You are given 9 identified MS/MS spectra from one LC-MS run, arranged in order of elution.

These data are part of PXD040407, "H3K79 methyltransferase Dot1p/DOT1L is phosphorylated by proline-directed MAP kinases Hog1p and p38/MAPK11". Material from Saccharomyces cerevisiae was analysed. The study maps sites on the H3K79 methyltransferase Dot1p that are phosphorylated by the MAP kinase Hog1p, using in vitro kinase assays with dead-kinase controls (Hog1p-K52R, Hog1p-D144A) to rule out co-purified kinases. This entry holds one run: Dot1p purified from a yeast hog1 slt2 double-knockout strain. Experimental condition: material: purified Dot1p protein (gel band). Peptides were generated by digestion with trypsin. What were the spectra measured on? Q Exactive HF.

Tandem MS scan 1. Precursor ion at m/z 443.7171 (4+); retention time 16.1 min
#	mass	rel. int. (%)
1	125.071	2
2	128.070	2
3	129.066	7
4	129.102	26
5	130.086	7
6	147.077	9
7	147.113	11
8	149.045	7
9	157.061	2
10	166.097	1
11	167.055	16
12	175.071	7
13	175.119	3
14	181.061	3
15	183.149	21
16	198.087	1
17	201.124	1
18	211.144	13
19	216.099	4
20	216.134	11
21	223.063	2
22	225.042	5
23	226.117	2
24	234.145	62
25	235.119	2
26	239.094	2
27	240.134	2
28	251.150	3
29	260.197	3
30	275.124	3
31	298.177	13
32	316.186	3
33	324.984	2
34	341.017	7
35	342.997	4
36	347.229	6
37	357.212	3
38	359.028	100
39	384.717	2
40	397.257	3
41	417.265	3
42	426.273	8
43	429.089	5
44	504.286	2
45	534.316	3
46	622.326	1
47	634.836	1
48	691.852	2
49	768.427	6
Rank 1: SSSQNNEEKPHHHLK
Confidence: 0.90
Next best: none in contention
Calculated mass: 1770.8398 Da; Mass error: -0.3 ppm; Intensity explained: 20%; Measured neutral mass: 1770.839 Da; Residues the ladder does not order: S3-Q4, N6-K9, P10-H11
Fragment annotation: 147.113 (y1); 260.197 (y2); 397.257 (y3); 534.316 (y4); 768.427 (y6); 384.717 (y6++); 634.836 (y10++); 691.852 (y11++); 175.071 (b2); 129.102 (y1-H2O); 130.086 (y1-NH3); 504.286 (y8-H2O++); 157.061 (b2-H2O); 147.077 (a2)

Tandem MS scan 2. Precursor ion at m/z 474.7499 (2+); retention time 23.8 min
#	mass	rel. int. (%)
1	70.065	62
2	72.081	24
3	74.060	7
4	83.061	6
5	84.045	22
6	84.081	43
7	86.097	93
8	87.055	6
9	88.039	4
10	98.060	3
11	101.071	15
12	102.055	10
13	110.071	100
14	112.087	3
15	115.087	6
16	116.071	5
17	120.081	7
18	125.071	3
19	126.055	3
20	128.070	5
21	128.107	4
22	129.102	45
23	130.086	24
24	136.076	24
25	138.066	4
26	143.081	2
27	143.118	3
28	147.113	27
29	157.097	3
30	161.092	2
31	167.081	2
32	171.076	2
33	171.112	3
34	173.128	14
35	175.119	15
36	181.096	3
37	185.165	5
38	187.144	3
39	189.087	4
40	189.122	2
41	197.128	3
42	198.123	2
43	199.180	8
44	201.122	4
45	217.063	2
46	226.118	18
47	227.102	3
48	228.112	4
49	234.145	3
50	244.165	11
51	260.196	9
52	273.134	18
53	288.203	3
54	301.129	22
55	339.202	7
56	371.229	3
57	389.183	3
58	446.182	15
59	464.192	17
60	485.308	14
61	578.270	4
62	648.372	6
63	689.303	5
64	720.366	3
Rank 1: HYYPQLK
Confidence: 0.90
Next best: none in contention
Calculated mass: 947.4865 Da; Mass error: -1.3 ppm; Intensity explained: 74%; Measured neutral mass: 947.485 Da; Residues the ladder does not order: H1-Y2, P4-Q5
Fragment annotation: 147.113 (y1); 260.196 (y2); 485.308 (y4); 648.372 (y5); 301.129 (b2); 464.192 (b3); 689.303 (b5); 129.102 (y1-H2O); 130.086 (y1-NH3); 371.229 (y3-NH3); 446.182 (b3-H2O); 273.134 (a2); 198.123 (internal-PQ-CO); 226.118 (internal-PQ); 339.202 (internal-PQL); 389.183 (internal-YPQ); 70.065 (imm(P)); 84.045 (imm(Q-NH3)); 84.081 (imm(K-NH3)); 86.097 (imm(L/I)); 101.071 (imm(Q)); 110.071 (imm(H)); 136.076 (imm(Y))

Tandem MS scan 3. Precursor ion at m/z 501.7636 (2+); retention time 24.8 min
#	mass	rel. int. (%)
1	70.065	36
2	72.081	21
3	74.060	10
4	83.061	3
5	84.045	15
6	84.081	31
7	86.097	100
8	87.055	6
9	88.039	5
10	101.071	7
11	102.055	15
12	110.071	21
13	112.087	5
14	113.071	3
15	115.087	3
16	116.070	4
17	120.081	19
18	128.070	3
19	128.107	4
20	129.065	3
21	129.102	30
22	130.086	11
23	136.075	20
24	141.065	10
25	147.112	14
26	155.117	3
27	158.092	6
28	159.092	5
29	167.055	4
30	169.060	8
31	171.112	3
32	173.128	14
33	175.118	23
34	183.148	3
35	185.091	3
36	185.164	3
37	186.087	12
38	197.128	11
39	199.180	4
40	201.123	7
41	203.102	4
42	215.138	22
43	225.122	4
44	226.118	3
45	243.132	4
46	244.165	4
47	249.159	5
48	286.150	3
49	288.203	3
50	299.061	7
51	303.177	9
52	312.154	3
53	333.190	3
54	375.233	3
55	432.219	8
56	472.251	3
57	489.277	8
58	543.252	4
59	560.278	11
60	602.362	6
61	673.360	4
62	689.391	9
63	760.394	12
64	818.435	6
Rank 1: ELSLQEQR
Confidence: 0.99
Next best: none in contention
Calculated mass: 1001.5142 Da; Mass error: -1.5 ppm; Intensity explained: 39%; Measured neutral mass: 1001.513 Da; Residues the ladder does not order: E1-L2
Fragment annotation: 175.118 (y1); 303.177 (y2); 432.219 (y3); 560.278 (y4); 673.360 (y5); 760.394 (y6); 243.132 (b2); 158.092 (y1-NH3); 286.150 (y2-NH3); 543.252 (y4-NH3); 225.122 (b2-H2O); 312.154 (b3-H2O); 102.055 (a1); 215.138 (a2); 84.045 (imm(E-H2O)); 86.097 (imm(L/I)); 101.071 (imm(Q)); 112.087 (imm(R-NH3))

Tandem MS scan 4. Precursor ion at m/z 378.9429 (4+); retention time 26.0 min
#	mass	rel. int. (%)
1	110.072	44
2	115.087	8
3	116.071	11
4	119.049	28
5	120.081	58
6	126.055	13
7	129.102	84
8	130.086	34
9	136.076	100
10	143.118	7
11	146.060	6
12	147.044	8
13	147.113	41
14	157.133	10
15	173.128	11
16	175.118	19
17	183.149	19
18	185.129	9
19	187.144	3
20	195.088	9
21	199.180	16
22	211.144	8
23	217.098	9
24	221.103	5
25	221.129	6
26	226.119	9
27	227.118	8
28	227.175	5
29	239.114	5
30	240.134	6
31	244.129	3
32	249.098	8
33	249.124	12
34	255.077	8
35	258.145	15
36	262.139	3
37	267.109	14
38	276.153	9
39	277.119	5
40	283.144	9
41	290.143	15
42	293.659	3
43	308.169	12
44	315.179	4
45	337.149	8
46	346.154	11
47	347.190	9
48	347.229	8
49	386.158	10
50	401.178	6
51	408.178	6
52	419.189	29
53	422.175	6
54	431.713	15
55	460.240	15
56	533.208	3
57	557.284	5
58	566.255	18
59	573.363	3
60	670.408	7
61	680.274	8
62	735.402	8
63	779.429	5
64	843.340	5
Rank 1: YFEHEHPLLAEK
Confidence: 0.90
Next best: none in contention
Calculated mass: 1511.7409 Da; Mass error: +1.1 ppm; Intensity explained: 49%; Measured neutral mass: 1511.742 Da; Residues the ladder does not order: Y1-H6
Fragment annotation: 147.113 (y1); 276.153 (y2); 347.190 (y3); 573.363 (y5); 670.408 (y6); 843.340 (b6); 422.175 (b6++); 129.102 (y1-H2O); 130.086 (y1-NH3); 258.145 (y2-H2O); 460.240 (y8-NH3++); 283.144 (a2); 533.208 (internal-EHEH); 110.072 (imm(H)); 120.081 (imm(F)); 136.076 (imm(Y))

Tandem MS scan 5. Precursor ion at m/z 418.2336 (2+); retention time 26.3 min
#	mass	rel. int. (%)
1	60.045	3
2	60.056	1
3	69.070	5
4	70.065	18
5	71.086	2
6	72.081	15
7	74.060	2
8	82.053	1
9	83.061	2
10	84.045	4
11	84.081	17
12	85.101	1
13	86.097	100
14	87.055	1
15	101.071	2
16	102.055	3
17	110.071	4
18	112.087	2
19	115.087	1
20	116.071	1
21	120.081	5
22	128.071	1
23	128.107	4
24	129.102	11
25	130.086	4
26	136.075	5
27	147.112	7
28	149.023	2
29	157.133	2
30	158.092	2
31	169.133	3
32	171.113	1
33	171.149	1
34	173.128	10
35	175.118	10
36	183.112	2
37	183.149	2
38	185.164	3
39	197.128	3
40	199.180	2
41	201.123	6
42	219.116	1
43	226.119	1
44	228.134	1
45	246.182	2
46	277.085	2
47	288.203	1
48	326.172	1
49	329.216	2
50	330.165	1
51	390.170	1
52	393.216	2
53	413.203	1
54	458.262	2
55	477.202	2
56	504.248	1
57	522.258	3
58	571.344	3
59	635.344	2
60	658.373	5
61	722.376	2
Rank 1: ISIEM(+15.99)VK
Confidence: 0.99
Next best: none in contention
Calculated mass: 834.4521 Da; Mass error: +0.7 ppm; Intensity explained: 68%; Measured neutral mass: 834.453 Da; Residues the ladder does not order: none
Fragment annotation: 147.112 (y1); 246.182 (y2); 393.216 (y3); 522.258 (y4); 635.344 (y5); 722.376 (y6); 201.123 (b2); 129.102 (y1-H2O); 130.086 (y1-NH3); 329.216 (y3-CH4SO); 458.262 (y4-CH4SO); 504.248 (y4-H2O); 571.344 (y5-CH4SO); 658.373 (y6-CH4SO); 183.112 (b2-H2O); 173.128 (a2); 277.085 (internal-EM(+15.99)); 330.165 (internal-SIE); 390.170 (internal-IEM(+15.99)); 477.202 (internal-SIEM(+15.99)); 60.045 (imm(S)); 72.081 (imm(V)); 84.045 (imm(E-H2O)); 84.081 (imm(K-NH3)); 86.097 (imm(L/I)); 102.055 (imm(E))

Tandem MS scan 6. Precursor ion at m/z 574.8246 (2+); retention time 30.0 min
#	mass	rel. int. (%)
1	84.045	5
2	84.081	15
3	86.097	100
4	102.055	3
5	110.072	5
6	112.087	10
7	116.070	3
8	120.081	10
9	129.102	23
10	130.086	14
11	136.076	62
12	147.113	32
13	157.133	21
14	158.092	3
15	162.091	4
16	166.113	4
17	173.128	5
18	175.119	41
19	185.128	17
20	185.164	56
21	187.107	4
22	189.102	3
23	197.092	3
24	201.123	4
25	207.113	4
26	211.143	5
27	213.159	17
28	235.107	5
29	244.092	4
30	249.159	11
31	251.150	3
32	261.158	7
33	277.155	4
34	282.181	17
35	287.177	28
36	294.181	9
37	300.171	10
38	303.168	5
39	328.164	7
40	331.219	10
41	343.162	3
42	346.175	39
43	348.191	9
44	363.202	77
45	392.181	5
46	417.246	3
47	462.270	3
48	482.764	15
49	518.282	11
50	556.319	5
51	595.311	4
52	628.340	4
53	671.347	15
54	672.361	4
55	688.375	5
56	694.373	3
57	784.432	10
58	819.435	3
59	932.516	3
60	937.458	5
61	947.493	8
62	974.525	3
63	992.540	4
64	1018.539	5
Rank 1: LAYLDLERR
Confidence: 0.99
Next best: none in contention
Calculated mass: 1147.6350 Da; Mass error: -0.3 ppm; Intensity explained: 50%; Measured neutral mass: 1147.635 Da; Residues the ladder does not order: L6-E7
Fragment annotation: 175.119 (y1); 331.219 (y2); 287.177 (y4++); 688.375 (y5); 482.764 (y7++); 518.282 (y8++); 185.128 (b2); 348.191 (b3); 974.525 (b8); 158.092 (y1-NH3); 556.319 (y4-NH3); 671.347 (y5-NH3); 784.432 (y6-NH3); 947.493 (y7-NH3); 1018.539 (y8-NH3); 157.133 (a2); 207.113 (internal-AY-CO); 235.107 (internal-AY); 249.159 (internal-YL-CO); 277.155 (internal-YL); 392.181 (internal-YLD); 84.045 (imm(E-H2O)); 86.097 (imm(L/I)); 102.055 (imm(E)); 112.087 (imm(R-NH3)); 136.076 (imm(Y))

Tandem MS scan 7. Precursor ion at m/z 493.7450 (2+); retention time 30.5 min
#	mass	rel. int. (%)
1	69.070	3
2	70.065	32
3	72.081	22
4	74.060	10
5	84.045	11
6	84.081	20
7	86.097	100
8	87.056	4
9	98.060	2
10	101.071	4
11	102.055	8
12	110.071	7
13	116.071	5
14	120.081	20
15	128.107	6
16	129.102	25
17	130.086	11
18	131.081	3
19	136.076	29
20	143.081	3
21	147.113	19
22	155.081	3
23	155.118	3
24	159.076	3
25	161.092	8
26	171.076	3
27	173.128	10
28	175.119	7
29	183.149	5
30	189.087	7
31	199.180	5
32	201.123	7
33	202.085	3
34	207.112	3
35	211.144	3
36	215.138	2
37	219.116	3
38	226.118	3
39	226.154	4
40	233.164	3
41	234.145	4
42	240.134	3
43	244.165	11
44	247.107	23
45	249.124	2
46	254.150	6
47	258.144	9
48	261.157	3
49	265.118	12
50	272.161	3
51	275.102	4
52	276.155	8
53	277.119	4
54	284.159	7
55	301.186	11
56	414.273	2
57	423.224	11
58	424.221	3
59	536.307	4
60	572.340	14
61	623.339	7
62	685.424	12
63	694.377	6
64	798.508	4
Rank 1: EYASLFEK
Confidence: 0.99
Next best: none in contention
Calculated mass: 985.4757 Da; Mass error: -0.2 ppm; Intensity explained: 58%; Measured neutral mass: 985.475 Da; Residues the ladder does not order: E1-Y2
Fragment annotation: 147.113 (y1); 276.155 (y2); 423.224 (y3); 536.307 (y4); 623.339 (y5); 694.377 (y6); 129.102 (y1-H2O); 130.086 (y1-NH3); 258.144 (y2-H2O); 275.102 (b2-H2O); 102.055 (a1); 265.118 (a2); 131.081 (internal-AS-CO); 159.076 (internal-AS); 173.128 (internal-SL-CO); 201.123 (internal-SL); 233.164 (internal-LF-CO); 249.124 (internal-FE-CO); 254.150 (internal-ASL-H2O); 261.157 (internal-LF); 272.161 (internal-ASL); 277.119 (internal-FE); 84.045 (imm(E-H2O)); 84.081 (imm(K-NH3)); 86.097 (imm(L/I)); 120.081 (imm(F)); 136.076 (imm(Y))

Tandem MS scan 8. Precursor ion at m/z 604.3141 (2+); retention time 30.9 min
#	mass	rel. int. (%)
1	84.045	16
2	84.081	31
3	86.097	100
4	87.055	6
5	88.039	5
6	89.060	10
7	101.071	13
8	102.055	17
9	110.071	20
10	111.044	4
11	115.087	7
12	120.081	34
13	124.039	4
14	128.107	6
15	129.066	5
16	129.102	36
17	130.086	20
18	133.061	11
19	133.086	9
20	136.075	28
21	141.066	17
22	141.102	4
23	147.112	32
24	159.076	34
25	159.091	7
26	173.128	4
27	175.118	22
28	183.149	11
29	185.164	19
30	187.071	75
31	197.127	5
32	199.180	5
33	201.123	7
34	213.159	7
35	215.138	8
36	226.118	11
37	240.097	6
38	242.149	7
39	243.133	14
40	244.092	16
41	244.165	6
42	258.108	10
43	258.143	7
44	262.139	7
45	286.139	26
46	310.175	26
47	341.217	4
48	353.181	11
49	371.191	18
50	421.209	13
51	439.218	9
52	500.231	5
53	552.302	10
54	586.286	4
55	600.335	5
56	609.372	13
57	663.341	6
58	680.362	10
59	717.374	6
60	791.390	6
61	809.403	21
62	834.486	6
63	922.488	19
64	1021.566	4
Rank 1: GEVLEQLEYK
Confidence: 0.99
Next best: none in contention
Calculated mass: 1206.6132 Da; Mass error: +0.4 ppm; Intensity explained: 69%; Measured neutral mass: 1206.614 Da; Residues the ladder does not order: G1-E2
Fragment annotation: 147.112 (y1); 310.175 (y2); 439.218 (y3); 552.302 (y4); 680.362 (y5); 809.403 (y6); 922.488 (y7); 187.071 (b2); 286.139 (b3); 129.102 (y1-H2O); 130.086 (y1-NH3); 421.209 (y3-H2O); 791.390 (y6-H2O); 159.076 (a2); 258.143 (a3); 185.164 (internal-VL-CO); 213.159 (internal-VL); 215.138 (internal-LE-CO); 240.097 (internal-EQ-H2O); 242.149 (internal-QL); 243.133 (internal-LE); 258.108 (internal-EQ); 353.181 (internal-LEQ-H2O); 371.191 (internal-LEQ); 500.231 (internal-EQLE); 84.045 (imm(E-H2O)); 84.081 (imm(K-NH3)); 86.097 (imm(L/I)); 101.071 (imm(Q)); 102.055 (imm(E)); 136.075 (imm(Y))

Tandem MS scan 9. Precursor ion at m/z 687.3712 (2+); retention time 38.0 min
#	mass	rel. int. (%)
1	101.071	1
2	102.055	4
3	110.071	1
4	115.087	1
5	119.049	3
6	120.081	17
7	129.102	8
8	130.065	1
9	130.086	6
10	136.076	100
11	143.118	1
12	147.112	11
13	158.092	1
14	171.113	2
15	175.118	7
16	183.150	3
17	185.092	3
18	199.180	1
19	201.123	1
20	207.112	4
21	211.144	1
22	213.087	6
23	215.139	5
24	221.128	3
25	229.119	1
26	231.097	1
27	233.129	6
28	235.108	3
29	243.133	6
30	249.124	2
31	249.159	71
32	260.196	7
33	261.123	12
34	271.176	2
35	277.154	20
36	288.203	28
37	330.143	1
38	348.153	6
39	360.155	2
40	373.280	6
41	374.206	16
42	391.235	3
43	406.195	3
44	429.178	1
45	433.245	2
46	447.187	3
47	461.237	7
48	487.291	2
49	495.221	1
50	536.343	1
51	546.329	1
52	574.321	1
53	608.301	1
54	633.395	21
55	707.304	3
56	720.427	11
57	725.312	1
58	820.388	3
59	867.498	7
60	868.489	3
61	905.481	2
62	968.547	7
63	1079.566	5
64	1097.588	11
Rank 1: YLETFSPYLLK
Confidence: 0.99
Next best: none in contention
Calculated mass: 1372.7279 Da; Mass error: -0.0 ppm; Intensity explained: 84%; Measured neutral mass: 1372.728 Da; Residues the ladder does not order: Y1-L2
Fragment annotation: 147.112 (y1); 260.196 (y2); 373.280 (y3); 536.343 (y4); 633.395 (y5); 720.427 (y6); 867.498 (y7); 968.547 (y8); 1097.588 (y9); 277.154 (b2); 406.195 (b3); 129.102 (y1-H2O); 130.086 (y1-NH3); 1079.566 (y9-H2O); 820.388 (b7-H2O); 249.159 (a2); 185.092 (internal-SP); 207.112 (internal-FS-CO); 213.087 (internal-ET-H2O); 215.139 (internal-LE-CO); 221.128 (internal-TF-CO); 231.097 (internal-ET); 233.129 (internal-PY-CO); 235.108 (internal-FS); 243.133 (internal-LE); 249.124 (internal-TF); 261.123 (internal-PY); 330.143 (internal-SPY-H2O); 348.153 (internal-SPY); 374.206 (internal-PYL); 461.237 (internal-SPYL); 487.291 (internal-PYLL); 495.221 (internal-FSPY); 102.055 (imm(E)); 120.081 (imm(F)); 136.076 (imm(Y))